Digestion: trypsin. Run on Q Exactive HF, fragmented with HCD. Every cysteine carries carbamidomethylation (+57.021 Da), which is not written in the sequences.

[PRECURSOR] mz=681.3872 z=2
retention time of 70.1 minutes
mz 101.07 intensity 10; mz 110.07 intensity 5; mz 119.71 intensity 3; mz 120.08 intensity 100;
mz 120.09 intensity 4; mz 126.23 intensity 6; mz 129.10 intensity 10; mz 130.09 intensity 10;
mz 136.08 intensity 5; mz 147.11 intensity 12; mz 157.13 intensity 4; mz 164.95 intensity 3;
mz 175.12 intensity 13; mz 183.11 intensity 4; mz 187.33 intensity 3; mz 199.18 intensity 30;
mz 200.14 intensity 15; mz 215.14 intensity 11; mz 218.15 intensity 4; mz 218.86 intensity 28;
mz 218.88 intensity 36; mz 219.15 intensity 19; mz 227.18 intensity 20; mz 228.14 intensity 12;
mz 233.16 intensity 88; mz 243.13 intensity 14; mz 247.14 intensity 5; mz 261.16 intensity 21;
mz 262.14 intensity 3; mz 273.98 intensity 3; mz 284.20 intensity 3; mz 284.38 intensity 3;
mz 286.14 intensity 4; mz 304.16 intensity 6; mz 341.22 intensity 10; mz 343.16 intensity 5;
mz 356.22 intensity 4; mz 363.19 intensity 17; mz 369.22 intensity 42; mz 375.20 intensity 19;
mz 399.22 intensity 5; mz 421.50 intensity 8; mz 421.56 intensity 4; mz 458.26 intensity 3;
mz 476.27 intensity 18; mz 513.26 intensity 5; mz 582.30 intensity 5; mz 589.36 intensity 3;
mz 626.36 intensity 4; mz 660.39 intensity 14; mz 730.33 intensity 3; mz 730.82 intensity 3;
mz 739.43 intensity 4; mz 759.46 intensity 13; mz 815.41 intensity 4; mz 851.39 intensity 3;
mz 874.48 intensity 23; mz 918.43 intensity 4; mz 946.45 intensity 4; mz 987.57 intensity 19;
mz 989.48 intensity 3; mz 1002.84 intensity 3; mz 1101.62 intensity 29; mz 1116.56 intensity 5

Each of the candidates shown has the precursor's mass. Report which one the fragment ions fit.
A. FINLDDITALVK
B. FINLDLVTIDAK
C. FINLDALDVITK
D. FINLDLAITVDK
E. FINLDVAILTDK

E

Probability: 99%
Ion assignments: F immonium = 120.08, y1-H2O+ = 129.10, y1-NH3+ = 130.09, y1+ = 147.11, int. IL-CO = 199.18, int. IN-CO = 200.14, int. LT = 215.14, int. IL = 227.18, int. IN = 228.14, a2+ = 233.16, b2+ = 261.16, y2+ = 262.14, int. VAI = 284.20, int. DVA = 286.14, int. INL = 341.22, int. NLD = 343.16, y3+ = 363.19, b3+ = 375.20, int. LDVA = 399.22, y4-H2O+ = 458.26, y4+ = 476.27, y5+ = 589.36, y6+ = 660.39, y7+ = 759.46, y8+ = 874.48, y9+ = 987.57, y10+ = 1101.62
Probable co-eluting peptide: FVGLMSMIDPPR [z=2] - y1+ = 175.12, b2+ = 247.14, b3+ = 304.16, y3+ = 369.22, y7+ = 815.41, y8+ = 946.45, y10+ = 1116.56